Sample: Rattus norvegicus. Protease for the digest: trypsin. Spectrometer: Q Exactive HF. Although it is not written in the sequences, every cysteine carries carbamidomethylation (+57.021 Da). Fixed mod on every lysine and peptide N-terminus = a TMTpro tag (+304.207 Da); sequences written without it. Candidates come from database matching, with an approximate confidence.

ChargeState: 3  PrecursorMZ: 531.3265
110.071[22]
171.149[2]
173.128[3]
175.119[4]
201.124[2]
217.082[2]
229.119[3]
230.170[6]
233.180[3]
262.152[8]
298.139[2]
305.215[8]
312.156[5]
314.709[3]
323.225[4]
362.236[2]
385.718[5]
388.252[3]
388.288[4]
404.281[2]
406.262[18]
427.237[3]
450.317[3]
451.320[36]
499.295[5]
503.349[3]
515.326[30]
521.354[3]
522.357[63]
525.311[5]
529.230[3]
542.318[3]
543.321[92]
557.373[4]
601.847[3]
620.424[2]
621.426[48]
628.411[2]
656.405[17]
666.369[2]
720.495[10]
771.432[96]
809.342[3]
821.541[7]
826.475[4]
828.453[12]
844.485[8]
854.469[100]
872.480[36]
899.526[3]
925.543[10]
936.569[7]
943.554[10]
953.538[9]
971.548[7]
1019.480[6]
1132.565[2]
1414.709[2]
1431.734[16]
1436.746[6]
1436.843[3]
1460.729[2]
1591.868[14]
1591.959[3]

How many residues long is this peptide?
9 residues in total.

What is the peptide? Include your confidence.
* THIN(deam)TVVAK (almost certain)

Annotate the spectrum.
110.07	H immonium
173.13	int TV-CO
201.12	int TV
217.08	int N(deam)T
229.12	int IN(deam)
305.22	whole tag
406.26	b1+
451.32	y1+
515.33	a2+
522.36	y2+
525.31	b2-H2O+
543.32	b2+
621.43	y3+
628.41	a3+
656.41	b3+
720.50	y4+
771.43	b4+
821.54	y5+
844.49	a5+
854.47	b5-H2O+
872.48	b5+
936.57	y6+
943.55	a6+
953.54	b6-H2O+
971.55	b6+
1591.96	p+